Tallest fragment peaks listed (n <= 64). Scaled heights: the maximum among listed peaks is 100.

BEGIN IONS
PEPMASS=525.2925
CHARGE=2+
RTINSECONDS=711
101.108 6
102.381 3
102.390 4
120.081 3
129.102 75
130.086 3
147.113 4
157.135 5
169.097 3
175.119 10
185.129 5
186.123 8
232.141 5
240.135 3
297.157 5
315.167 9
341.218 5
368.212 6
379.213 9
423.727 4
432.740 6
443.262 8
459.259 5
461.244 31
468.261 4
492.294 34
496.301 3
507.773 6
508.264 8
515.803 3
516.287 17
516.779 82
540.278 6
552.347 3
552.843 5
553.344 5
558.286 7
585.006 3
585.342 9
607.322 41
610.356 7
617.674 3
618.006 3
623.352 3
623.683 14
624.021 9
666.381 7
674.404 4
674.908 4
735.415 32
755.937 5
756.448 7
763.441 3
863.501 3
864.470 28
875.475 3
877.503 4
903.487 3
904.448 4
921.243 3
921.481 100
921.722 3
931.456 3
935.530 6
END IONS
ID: KGEKDLFGR 99%
Mods: none; Molecular formula: C46H76N14O14; Theoretical neutral mass: 1048.5665 Da; Precursor mass error: +3.7 ppm; Matched intensity: 60%; Backbone bonds with an ion: 8 of 8; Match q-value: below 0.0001; Protein match: Coenzyme F420:L-glutamate ligase (cofE, Q6LYQ1); Protein positions: 182-190; Measured neutral mass: 1048.570 Da; Order not shown by the fragments: none
Peaks accounted for:
101.108	a1
120.081	imm(F)
169.097	b2-NH3
175.119	y1
186.123	b2
232.141	y2
297.157	b3-H2O
315.167	b3
368.212	y6 2+
379.213	y3
423.727	y7-H2O 2+
443.262	b4
461.244	y8 2+
492.294	y4
516.287	prec-H2O 2+
516.779	prec-NH3 2+
540.278	b5-H2O
558.286	b5
607.322	y5
735.415	y6
904.448	y8-NH3
921.481	y8

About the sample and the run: Species in the dataset: Nitratidesulfovibrio vulgaris str. Hildenborough and Methanococcus maripaludis S2. Sample details: treatment: monoculture; material: whole cells; medium: CCMA medium, anaerobic, 37 °C; time: stationary phase. Digestion was done with trypsin. The fragmentation method was HCD, and the measurements were made on Orbitrap Exploris 480.